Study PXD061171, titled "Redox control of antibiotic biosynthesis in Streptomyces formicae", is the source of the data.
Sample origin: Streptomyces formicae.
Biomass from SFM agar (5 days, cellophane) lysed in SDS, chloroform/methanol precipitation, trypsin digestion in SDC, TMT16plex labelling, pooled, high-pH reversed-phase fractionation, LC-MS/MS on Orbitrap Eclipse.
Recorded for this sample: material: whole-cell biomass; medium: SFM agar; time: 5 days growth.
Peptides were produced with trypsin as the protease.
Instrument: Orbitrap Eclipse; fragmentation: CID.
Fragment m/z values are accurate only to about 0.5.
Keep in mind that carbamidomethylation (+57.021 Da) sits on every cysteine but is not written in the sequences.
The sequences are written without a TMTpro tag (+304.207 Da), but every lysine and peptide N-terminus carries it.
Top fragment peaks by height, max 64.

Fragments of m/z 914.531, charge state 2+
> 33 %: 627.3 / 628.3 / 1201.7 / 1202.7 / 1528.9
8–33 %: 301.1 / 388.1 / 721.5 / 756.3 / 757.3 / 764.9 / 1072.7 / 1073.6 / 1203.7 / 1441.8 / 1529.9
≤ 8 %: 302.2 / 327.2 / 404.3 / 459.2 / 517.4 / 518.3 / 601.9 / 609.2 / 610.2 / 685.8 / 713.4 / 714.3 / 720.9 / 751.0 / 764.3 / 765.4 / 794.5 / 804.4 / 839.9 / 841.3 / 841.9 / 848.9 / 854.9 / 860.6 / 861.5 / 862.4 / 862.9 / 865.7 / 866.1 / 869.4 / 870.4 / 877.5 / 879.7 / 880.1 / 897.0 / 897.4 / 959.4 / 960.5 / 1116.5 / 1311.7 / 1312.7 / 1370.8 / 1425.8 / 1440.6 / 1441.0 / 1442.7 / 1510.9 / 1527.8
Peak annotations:
| m/z | ion |
|---|---|
| 301.1 | y4 |
| 388.1 | y5 |
| 404.3 | b1 |
| 459.2 | y6 |
| 517.4 | b2 |
| 518.3 | b2 13C |
| 609.2 | y8-H2O |
| 627.3 | y8 |
| 713.4 | b4 |
| 756.3 | y9 |
| 860.6 | b5 |
| 869.4 | y10 |
| 1072.7 | b7 |
| 1201.7 | b8 |
| 1311.7 | y14 |
| 1441.0 | b11 |
| 1527.8 | b12 |
Call: VIPVFVLEPAASPAGG
Reliability: 99%
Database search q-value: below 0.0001
Protein: AclJ (KY5_7520, A0A291QLU5)
Precursor neutral mass: 1827.047 Da